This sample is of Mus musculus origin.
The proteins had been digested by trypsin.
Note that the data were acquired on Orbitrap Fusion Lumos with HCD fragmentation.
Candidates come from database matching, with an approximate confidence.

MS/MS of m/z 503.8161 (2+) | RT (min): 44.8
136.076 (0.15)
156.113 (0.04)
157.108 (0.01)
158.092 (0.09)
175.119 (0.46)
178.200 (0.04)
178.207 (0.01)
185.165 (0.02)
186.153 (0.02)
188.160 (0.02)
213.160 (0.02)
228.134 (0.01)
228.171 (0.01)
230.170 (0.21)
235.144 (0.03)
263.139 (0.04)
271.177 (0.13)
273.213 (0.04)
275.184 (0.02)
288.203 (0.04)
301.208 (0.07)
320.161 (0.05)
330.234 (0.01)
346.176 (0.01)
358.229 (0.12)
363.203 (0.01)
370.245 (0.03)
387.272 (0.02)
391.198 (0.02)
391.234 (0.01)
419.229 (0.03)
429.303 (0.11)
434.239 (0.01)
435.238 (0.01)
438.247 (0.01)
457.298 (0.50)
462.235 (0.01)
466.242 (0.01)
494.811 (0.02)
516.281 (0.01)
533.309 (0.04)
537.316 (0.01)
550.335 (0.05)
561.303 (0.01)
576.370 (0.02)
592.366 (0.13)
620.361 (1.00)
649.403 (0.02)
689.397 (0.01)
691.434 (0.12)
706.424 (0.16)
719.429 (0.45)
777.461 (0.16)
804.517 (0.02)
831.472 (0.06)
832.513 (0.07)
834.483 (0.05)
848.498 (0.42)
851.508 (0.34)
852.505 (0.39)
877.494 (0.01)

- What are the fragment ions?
  y1 +R at 175.119, y2 +L at 288.203, y3 +V at 387.272, y4 +Y at 550.335, y5 +V at 649.403, y6 +G at 706.424, b1 +(+229.16)-A at 301.208, b2 +G at 358.229, b3 +V at 457.298, b4 +Y at 620.361, b5 +V at 719.429, b6 +L at 832.513, y1-H2O at 157.108, y1-NH3 at 158.092, y2-NH3 at 271.177, y3-NH3 at 370.245, y4-NH3 at 533.309, y6-NH3 at 689.397, a1 at 273.213, a2 at 330.234, a3 at 429.303, a4 at 592.366, a5 at 691.434, a6 at 804.517, parent-H2O++ at 494.811, internal-VL-CO at 185.165, internal-VL at 213.160, internal-VY-CO at 235.144, internal-VY at 263.139, internal-GVY at 320.161, internal-GVYV at 419.229, immonium Y at 136.076, intact tag at 230.170

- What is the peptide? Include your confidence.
  (+229.16)-AGVYVLR (prob. 0.99)